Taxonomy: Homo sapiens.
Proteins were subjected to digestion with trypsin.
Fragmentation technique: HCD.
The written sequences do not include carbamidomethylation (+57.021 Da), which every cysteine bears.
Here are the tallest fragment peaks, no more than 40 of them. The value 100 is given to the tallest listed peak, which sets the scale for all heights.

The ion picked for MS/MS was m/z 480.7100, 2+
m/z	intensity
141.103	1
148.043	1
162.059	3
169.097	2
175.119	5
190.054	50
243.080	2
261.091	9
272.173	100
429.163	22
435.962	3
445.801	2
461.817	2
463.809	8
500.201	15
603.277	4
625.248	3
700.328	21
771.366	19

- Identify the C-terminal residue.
  It is arginine (R).

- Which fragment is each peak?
  141.10 = internal AP-CO; 162.06 = a1; 169.10 = internal AP; 175.12 = y1; 190.05 = b1; 243.08 = b2-H2O; 261.09 = b2; 272.17 = y2; 429.16 = internal PSED; 603.28 = y5; 625.25 = b6-CH4SO; 700.33 = y6; 771.37 = y7

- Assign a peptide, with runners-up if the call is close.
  {"[Acetyl]-M[Oxidation]APSEDPR": "99%"}

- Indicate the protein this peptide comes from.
  Steroid receptor-associated and regulated protein (SRARP, Q8NEQ6), residues 1 to 8.

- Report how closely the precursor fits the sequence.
  m/z calculated: 480.7082. Resulting error: +3.7 ppm.

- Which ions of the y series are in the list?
  y1, y2, y5, y6 and y7.